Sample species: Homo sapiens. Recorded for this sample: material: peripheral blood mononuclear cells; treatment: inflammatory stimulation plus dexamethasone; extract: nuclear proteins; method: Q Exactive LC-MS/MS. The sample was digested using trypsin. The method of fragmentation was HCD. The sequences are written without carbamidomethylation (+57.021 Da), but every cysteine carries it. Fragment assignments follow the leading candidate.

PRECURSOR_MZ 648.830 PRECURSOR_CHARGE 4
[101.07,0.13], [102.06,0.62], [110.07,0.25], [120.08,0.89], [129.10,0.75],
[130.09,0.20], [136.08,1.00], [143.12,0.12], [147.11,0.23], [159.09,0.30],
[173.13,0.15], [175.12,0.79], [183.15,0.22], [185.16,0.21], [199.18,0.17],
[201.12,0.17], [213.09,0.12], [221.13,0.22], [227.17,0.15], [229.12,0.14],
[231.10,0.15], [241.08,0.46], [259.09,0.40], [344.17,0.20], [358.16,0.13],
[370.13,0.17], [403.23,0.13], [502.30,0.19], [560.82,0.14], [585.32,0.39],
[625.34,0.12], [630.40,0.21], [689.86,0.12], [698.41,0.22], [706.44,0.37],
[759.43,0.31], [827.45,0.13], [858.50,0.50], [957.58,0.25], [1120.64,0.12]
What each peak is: y1 175.12; y3 403.23; y4 502.30; y5 630.40; y6 759.43; y7 858.50; y8 957.58; y9 1120.64; y9++ 560.82; y10++ 625.34; y11++ 689.86; b5 585.32; b6 698.41; b7 827.45; internal VEE 358.16; immonium E 102.06; immonium Y 136.08
Call: KVEEVLEEEEEEYVVEKVLDR (0.99)
PTMs: none
Chemical formula: C113H182N26O43
Source protein: Chromobox protein homolog 1 (CBX1, P83916)
Residues: 9-29
Organism: Homo sapiens
Measured neutral mass: 2591.291 Da
Residues whose order the peaks leave open: K1-V5, L19-D20